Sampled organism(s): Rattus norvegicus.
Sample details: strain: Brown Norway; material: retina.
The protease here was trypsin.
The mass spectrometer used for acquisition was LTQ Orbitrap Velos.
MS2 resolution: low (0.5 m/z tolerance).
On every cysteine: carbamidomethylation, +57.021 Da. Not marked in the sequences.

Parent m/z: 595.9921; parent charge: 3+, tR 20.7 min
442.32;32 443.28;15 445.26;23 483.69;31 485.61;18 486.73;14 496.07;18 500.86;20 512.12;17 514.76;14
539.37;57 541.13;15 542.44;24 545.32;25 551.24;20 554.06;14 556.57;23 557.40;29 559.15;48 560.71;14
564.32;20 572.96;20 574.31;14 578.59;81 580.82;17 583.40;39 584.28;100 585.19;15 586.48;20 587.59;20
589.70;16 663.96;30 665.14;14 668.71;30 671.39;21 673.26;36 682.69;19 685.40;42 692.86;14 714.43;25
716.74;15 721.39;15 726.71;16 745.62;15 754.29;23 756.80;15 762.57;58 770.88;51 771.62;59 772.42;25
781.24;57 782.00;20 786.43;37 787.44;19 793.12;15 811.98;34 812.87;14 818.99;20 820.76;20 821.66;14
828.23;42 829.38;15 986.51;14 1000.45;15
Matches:
#1 MNAQNKLSLTQDPVVK: confident
Molecular formula: C76H132N22O25S
Monoisotopic mass: 1784.9455 Da
Precursor mass error: +5.0 ppm
Explained intensity: 27%
Bonds covered: 9 of 15
Taxon: Rattus norvegicus
Order taken from the database: N2-Q4, K6-L7, S8-L9, V14-K16
Identified fragments: 442.32 y4, 445.26 b4, 500.86 b9 2+, 551.24 b10 2+, 557.40 y5, 559.15 b5, 671.39 y12 2+, 673.26 b12 2+, 685.40 y6, 721.39 b13 2+, 770.88 b14 2+ or y14 2+, 786.43 y7, 787.44 y7 13C, 828.23 y15 2+, 986.51 y9, 1000.45 b9